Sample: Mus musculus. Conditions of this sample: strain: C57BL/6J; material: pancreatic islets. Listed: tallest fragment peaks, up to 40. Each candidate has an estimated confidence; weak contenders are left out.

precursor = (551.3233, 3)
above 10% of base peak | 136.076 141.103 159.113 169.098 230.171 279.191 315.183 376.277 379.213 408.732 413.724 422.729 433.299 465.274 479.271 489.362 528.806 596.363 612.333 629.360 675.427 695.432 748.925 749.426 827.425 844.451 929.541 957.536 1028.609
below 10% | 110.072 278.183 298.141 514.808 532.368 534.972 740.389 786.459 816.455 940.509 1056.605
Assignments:
| m/z | ion |
|---|---|
| 596.363 | y3 |
| 315.183 | b3^2+ |
| 433.299 | y2 |
| 422.729 | b5^2+ |
| 376.277 | y1 |
| 230.171 | cleaved tag |
| 695.432 | y4 |
| 136.076 | imm(Y) |
| 479.271 | b6^2+ |
| 929.541 | a6 |
| 629.360 | b3 |
| 379.213 | b4^2+ |
| 957.536 | b6 |
| 827.425 | b5-NH3 |
| 844.451 | b5 |
| 612.333 | b3-NH3 |
| 1028.609 | a7 |
| 528.806 | b7^2+ |
| 413.724 | b5-H2O^2+ |
| 940.509 | b6-NH3 |
| 1056.605 | b7 |
| 740.389 | b4-NH3 |
| 816.455 | a5 |
First choice: (tmt)-RQN(deam)QSLVYGK(tmt), probability 0.75 or (tmt)-RQ(deam)NQSLVYGK(tmt), probability 0.25
Localization is not certain.
Protein's organism: Mus musculus; Neutral mass: 1650.948 Da